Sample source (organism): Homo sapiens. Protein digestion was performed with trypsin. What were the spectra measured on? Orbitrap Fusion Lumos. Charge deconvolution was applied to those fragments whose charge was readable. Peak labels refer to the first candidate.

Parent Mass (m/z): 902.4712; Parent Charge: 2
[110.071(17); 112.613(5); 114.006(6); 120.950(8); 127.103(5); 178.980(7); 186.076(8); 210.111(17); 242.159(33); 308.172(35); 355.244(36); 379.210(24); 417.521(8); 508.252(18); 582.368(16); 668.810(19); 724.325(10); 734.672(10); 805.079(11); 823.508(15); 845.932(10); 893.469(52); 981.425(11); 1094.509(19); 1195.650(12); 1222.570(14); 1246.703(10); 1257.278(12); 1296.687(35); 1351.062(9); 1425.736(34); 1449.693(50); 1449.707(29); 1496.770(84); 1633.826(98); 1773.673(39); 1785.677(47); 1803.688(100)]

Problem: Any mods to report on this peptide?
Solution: Yes. Modification list: a heavy SILAC label on K16.

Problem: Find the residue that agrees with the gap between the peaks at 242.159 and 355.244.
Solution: The step is 113.085; leucine or isoleucine (L/I) has residue mass 113.084 and matches it.

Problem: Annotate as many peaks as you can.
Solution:
110.071 → H immonium
242.159 → y2
308.172 → b3
355.244 → y3
379.210 → b4
508.252 → b5
582.368 → y5
668.810 → b12++
724.325 → b7
823.508 → y7
845.932 → y15++
893.469 → parent-H2O++
981.425 → b9
1094.509 → b10
1195.650 → y10
1222.570 → b11
1296.687 → y11
1425.736 → y12
1449.693 → b13
1496.770 → y13
1633.826 → y14

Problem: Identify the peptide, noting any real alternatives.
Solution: LGHAETDEQLQNIISK[Label:13C(6)15N(2)] (0.99)

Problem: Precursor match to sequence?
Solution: By calculation the m/z is 902.4700, which means an error of +1.4 ppm.